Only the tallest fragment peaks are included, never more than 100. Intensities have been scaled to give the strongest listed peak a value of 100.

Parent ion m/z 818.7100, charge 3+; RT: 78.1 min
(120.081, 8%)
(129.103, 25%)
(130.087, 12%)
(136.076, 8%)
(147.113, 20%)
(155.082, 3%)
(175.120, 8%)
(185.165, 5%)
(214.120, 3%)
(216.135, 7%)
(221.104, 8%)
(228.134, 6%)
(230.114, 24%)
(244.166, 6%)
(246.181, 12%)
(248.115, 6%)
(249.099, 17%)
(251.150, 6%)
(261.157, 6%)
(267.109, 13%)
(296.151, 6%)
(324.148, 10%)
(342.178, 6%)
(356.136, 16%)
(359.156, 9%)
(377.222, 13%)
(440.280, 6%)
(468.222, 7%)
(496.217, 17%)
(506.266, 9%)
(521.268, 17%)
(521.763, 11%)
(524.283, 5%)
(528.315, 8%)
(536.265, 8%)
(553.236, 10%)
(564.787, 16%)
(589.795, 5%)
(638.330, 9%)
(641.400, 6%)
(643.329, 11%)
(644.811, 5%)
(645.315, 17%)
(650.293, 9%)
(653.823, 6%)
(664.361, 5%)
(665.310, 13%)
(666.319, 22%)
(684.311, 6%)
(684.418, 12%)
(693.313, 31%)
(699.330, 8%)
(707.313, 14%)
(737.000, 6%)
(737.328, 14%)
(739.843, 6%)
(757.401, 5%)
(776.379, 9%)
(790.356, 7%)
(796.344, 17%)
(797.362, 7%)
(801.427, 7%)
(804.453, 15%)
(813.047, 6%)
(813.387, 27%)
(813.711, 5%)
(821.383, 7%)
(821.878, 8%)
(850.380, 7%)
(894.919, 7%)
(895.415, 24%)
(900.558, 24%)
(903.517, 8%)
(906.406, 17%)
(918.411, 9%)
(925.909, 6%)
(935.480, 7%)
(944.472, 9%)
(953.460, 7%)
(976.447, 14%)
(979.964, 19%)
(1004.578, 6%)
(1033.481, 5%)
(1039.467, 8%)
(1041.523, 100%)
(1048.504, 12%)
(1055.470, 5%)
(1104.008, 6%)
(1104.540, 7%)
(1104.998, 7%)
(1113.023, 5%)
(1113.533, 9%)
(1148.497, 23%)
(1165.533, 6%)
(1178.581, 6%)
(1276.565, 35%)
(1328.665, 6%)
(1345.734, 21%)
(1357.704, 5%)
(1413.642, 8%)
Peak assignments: 147.113 y1 +K; 246.181 y2 +V; 377.222 y3 +M; 506.266 y4 +E; 643.329 y5 +H; 944.472 y8 +GML; 1041.523 y9 +P; 521.268 y9^2; 1178.581 y10 +H; 589.795 y10^2; 653.823 y11^2 +Q; 739.843 y13^2 +GD; 821.383 y14^2 +Y; 894.919 y15^2 +F; 979.964 y17^2 +GL; 1048.504 y18^2 +H; 699.330 y18^3; 1113.023 y19^2 +E; 230.114 b2 +TQ; 359.156 b3 +E; 496.217 b4 +H; 553.236 b5 +G; 666.319 b6 +L; 813.387 b7 +F; 976.447 b8 +Y; 1033.481 b9 +G; 1148.497 b10 +D; 1276.565 b11 +Q; 1413.642 b12 +H; 707.313 b12^2; 906.406 b16^2; 1039.467 b18^2 +HE; 1104.998 b19^2 +M; 129.103 y1-H2O; 130.087 y1-NH3; 644.811 y11-H2O^2; 645.315 y11-NH3^2; 1104.008 y19-H2O^2; 468.222 a4; 638.330 a6; 813.047 p-NH3^3; 155.082 int. PG; 249.099 int. EH-H2O; 251.150 int. LH; 267.109 int. EH; 536.265 int. PGMLH; 665.310 int. PGMLHE; 120.081 immonium F; 136.076 immonium Y; 821.878 y14^2 13C; 1113.533 y19^2 13C
Putative peptide: TQEHGLFYGDQHPGMLHEMVK (prob. 90%)
Modifications: none
Chemical formula: C108H160N30O32S2
Theoretical neutral mass: 2453.1256 Da
Matched intensity: 61%
Source protein: Angiomotin-like protein 1 (AMOTL1, Q8IY63)
Species: Homo sapiens

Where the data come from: Sample: Homo sapiens. The sample: run type: fraction series; strain: HEK293; material: cells; dose: 250 µg peptide; fraction: 05. Proteolysis: trypsin. Fragmentation was carried out by HCD.